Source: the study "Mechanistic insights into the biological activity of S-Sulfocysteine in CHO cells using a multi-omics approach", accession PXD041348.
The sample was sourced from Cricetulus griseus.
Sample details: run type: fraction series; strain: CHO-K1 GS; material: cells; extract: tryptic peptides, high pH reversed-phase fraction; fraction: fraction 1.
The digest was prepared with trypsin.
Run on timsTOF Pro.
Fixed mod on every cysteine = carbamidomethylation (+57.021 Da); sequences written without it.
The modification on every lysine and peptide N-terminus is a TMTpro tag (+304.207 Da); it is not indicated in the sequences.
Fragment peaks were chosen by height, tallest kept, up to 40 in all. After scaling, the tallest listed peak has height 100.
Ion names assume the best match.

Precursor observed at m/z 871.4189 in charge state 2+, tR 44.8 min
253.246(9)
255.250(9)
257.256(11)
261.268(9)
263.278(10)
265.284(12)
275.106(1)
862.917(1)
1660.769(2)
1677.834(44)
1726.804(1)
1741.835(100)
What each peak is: 862.917 precursor-NH3++, 1741.835 precursor
Suggested sequence: M[Oxidation]DSVSASEQAGPSR, about even